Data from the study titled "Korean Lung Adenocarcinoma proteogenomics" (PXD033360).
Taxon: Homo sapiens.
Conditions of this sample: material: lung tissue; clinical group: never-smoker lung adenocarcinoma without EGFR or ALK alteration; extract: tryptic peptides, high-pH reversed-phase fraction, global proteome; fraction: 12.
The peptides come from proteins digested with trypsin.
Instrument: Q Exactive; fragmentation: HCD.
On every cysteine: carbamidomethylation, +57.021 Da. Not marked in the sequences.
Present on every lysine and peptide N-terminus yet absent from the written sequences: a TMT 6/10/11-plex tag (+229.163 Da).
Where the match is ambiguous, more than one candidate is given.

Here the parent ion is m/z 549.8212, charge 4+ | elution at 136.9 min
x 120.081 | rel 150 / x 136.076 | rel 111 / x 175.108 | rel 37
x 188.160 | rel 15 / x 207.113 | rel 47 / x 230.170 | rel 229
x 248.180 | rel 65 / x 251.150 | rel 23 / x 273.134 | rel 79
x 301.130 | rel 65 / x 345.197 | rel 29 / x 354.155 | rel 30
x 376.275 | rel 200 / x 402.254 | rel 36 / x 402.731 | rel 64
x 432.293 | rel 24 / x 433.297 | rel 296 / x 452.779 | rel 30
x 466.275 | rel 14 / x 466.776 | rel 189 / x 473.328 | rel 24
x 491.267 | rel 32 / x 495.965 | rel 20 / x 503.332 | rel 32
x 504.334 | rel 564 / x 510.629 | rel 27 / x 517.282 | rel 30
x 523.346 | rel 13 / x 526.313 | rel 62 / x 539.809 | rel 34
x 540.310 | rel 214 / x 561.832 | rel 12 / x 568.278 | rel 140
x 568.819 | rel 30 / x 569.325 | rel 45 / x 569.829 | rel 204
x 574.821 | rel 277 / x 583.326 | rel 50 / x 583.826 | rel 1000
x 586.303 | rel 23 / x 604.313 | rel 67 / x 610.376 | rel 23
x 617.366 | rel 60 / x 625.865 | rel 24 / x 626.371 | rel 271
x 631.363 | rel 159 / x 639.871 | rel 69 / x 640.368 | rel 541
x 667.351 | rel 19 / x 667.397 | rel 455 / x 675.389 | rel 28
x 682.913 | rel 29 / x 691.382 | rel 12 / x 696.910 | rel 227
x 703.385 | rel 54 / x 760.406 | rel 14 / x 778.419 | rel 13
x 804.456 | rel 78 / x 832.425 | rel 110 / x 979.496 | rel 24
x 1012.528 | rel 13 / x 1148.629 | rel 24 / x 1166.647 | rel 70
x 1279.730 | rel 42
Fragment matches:
y1 376.275
y2 433.297
y3 504.334
y4 667.397
y5 804.456
y5^2 402.731
b1 345.197
b3^2 402.254
b4^2 466.776
b5^2 540.310
b6 1166.647
b6^2 583.826
b7 1279.730
b7^2 640.368
b8^2 696.910
b9^3 510.629
b6-H2O 1148.629
b6-H2O^2 574.821
b7-H2O^2 631.363
internal-IH 251.150
internal-HY-CO 273.134
internal-HY 301.130
immonium F 120.081
immonium Y 136.076
cleaved tag 230.170
Leading candidate: DKTEFSIIHYAGK
Confidence in the match: firm, 99%
Modifications: only the fixed ones | Calculated monoisotopic mass: 2195.2559 Da | Share of listed intensity explained: 74% | Cleavages seen: 11 of 12 | Protein: Myosin-11 (MYH11, P35749) | Residues: 571-583 | Protein's organism: Homo sapiens | Neutral mass: 2195.256 Da